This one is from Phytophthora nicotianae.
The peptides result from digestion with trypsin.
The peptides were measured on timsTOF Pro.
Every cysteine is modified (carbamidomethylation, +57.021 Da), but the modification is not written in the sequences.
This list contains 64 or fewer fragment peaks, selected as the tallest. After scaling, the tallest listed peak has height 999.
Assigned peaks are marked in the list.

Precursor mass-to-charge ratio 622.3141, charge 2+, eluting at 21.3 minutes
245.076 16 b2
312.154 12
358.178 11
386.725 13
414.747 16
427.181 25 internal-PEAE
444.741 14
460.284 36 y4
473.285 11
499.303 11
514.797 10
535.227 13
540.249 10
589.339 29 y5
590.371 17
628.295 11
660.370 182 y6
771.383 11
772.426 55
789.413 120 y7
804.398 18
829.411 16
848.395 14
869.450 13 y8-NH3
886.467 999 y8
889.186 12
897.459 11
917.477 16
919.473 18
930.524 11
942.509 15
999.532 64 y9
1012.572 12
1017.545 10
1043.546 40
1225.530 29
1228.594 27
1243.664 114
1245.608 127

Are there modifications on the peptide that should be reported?
None to report.

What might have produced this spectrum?
* EDIPEAELATR - 99%

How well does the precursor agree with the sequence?
The calculated m/z equals 622.3119; accordingly, the error equals +3.6 ppm.

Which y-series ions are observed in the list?
y4, y5, y6, y7, y8 and y9.

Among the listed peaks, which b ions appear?
b2.